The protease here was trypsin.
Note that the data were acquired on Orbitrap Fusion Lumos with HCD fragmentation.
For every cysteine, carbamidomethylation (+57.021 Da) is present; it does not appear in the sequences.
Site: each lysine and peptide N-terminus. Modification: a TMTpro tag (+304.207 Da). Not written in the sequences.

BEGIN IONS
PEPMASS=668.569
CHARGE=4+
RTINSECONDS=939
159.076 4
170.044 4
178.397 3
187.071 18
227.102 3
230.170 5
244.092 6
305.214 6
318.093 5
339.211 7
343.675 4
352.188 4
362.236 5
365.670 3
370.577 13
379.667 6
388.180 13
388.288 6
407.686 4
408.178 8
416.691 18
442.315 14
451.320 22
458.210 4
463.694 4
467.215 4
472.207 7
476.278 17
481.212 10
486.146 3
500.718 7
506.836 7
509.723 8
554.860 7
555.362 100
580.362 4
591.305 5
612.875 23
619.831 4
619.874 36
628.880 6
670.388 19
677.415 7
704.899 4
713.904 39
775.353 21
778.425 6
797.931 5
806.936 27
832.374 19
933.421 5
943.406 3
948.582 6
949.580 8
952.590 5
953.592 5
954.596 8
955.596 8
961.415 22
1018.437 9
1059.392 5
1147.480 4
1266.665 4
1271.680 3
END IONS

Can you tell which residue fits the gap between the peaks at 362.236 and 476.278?
The spacing of 114.042 matches asparagine (N), whose residue mass is 114.043.

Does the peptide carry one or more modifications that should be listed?
Yes, phosphorylation on S4.

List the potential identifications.
GNDS(+79.97)DGEGESDDPEKK (0.99)

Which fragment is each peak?
451.320	y1
442.315	y2²⁺
506.836	y3²⁺
555.362	y4²⁺
370.577	y4³⁺
612.875	y5²⁺
670.388	y6²⁺
713.904	y7²⁺
778.425	y8²⁺
806.936	y9²⁺
362.236	b1
476.278	b2
591.305	b3
1059.392	b7
704.899	y7-H2O²⁺
797.931	y9-H2O²⁺
775.353	b5-H3PO4
832.374	b6-H3PO4
961.415	b7-H3PO4
1018.437	b8-H3PO4
1147.480	b9-H3PO4
159.076	GE-CO internal
187.071	GE internal
227.102	PE internal
244.092	GEG internal
318.093	SDD internal
305.214	tag ion

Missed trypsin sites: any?
The enzyme failed to cut after K15, giving a count of 1.

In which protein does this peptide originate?
Vacuolar protein sorting-associated protein 4B (VPS4B, O75351), residues 99 to 114.

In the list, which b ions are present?
b1, b2, b3 and b7.

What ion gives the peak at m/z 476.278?
Peak at m/z 476.278, assigned b2: the first 2 residues (GN), charge 1+.